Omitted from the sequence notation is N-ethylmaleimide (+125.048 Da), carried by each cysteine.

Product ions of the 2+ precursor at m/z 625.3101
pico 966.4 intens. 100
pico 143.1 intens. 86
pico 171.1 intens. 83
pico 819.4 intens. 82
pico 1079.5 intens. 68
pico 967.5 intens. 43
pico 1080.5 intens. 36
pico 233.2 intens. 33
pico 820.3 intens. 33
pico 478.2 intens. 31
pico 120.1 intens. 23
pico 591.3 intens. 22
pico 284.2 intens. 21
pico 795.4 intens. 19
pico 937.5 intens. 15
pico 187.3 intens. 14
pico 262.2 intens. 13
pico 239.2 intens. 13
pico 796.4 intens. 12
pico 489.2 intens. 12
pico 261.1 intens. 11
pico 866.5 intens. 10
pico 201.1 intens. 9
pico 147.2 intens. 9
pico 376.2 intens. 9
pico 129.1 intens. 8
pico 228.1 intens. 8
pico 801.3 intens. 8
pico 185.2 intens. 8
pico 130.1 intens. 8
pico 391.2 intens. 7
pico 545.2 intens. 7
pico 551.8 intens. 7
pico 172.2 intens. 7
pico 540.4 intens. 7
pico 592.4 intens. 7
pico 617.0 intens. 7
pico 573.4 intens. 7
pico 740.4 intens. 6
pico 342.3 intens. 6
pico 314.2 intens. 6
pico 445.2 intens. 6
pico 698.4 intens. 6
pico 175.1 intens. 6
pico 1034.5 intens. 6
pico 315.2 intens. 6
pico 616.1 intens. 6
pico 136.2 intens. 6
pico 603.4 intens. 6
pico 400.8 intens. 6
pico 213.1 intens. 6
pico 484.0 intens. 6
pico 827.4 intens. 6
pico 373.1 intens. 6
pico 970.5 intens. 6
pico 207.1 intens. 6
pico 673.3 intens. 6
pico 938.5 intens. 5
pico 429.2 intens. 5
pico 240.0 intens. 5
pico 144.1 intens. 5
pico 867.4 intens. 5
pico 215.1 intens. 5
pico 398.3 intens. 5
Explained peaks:
  147.2 y1 +K
  262.2 y2 +D
  391.2 y3 +E
  478.2 y4 +S
  591.3 y5 +L
  819.4 y6 +C
  966.4 y7 +F
  1079.5 y8 +L
  540.4 y8++
  171.1 b2 +AV
  284.2 b3 +L
  129.1 y1-H2O
  373.1 y3-H2O
  573.4 y5-H2O
  801.3 y6-H2O
  970.5 b8-H2O
  143.1 a2
  120.1 imm F
  592.4 y5 13C
  820.3 y6 13C
  967.5 y7 13C
  1080.5 y8 13C
Suggested sequence: AVLFCLSEDK
Match confidence: very high
Alternative assignments: none
Mods: only the fixed ones; Mass error: -0.3 ppm; Neutral mass: 1248.606 Da; Order not fixed by the main ion series: A1-V2

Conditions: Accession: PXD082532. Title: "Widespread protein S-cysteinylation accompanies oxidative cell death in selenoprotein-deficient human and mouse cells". The study covers Homo sapiens and Mus musculus. The sample: extract: in-gel tryptic digest. Digestion was done with trypsin. Spectra were acquired by HCD fragmentation; the instrument was Orbitrap Fusion Lumos. Expect fragment mass errors of up to 0.5 m/z.